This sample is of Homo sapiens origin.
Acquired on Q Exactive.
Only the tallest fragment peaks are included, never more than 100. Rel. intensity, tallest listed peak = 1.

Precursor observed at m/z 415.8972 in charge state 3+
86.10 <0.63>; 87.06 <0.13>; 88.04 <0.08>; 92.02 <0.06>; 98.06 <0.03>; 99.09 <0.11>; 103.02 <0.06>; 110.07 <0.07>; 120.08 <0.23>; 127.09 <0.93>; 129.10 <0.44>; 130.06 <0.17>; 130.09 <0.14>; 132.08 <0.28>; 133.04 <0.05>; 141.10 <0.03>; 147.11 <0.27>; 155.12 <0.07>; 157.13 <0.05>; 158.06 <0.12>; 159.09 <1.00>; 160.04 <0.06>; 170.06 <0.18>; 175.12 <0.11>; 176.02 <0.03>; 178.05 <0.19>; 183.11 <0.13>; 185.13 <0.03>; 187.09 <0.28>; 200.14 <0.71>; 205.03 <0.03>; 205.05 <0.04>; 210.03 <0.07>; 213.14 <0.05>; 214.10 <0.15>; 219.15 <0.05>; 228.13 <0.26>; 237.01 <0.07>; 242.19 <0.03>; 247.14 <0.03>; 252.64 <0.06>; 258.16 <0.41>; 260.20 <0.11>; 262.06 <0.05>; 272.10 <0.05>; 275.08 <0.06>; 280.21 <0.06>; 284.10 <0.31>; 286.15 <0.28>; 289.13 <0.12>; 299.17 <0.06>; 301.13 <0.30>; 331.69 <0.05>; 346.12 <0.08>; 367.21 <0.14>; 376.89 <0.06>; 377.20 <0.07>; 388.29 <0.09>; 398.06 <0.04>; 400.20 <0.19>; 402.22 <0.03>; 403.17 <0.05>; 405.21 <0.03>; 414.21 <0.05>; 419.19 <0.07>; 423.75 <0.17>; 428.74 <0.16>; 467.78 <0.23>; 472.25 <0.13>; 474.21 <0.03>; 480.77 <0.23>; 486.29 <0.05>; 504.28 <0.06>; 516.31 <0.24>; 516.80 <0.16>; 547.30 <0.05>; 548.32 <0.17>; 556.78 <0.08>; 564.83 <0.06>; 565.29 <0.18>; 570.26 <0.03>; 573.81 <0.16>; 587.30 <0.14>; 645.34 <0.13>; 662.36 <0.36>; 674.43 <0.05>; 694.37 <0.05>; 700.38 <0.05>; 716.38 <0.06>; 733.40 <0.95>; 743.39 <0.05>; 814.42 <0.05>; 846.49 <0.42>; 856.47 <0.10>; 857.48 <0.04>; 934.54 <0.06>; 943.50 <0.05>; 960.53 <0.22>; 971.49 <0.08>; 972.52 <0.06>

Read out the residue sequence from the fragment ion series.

The precursor appears at m/z 415.8972 with charge 3+; its neutral mass is 1244.670 Da.

Start at 19.018 (water plus a proton) and follow the y series from the C-terminus:
y1 147.11: +128.09 = K
y2 260.20: +113.09 = L/I
y3 388.29: +128.09 = K
y4 548.32: +160.03 = C(+57.02)
y5 662.36: +114.04 = N
y6 733.40: +71.04 = A
y7 846.49: +113.09 = L/I
y8 960.53: +114.04 = N
Beyond the last y ion, up to the whole peptide (MH+): 285.15 = a gap, perhaps E + R, or V + W

Take a proton (1.007) as the start and read the b series from the N-terminus:
b2 286.15: +285.14 = a gap, perhaps E + R, or V + W
b3 400.20: +114.05 = N

Together the steps give {285.14}NLANC[Carbamidomethyl]KLK, with each open stretch written as its mass. Mass does not tell L from I, so L stands for either.

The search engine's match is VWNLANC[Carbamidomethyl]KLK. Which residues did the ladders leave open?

VW weighs 285.148, for the gap of 285.14.
Whole peptide: calculated 1244.670 Da, measured 1244.670.

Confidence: 99%
Identified fragments: 86.10 imm. L/I; 87.06 imm. N; 129.10 y1-H2O; 130.09 y1-NH3; 133.04 imm. C(cam); 147.11 y1; 157.13 internal-LA-CO; 159.09 imm. W; 185.13 internal-LA; 200.14 internal-NL-CO; 228.13 internal-NL; 242.19 y2-H2O; 258.16 a2; 260.20 y2; 275.08 internal-NC[Carbamidomethyl]; 286.15 b2; 289.13 internal-C[Carbamidomethyl]K; 299.17 internal-NLA; 301.13 internal-WN; 331.69 y5 2+; 346.12 internal-ANC[Carbamidomethyl]; 367.21 y6 2+; 388.29 y3; 400.20 b3; 402.22 internal-C[Carbamidomethyl]KL; 403.17 internal-NC[Carbamidomethyl]K; 414.21 internal-WNL; 423.75 y7 2+; 472.25 y8-NH3 2+; 474.21 internal-ANC[Carbamidomethyl]K; 480.77 y8 2+; 548.32 y4; 565.29 y9-NH3 2+; 573.81 y9 2+; 645.34 y5-NH3; 662.36 y5; 716.38 y6-NH3; 733.40 y6; 846.49 y7; 943.50 y8-NH3; 960.53 y8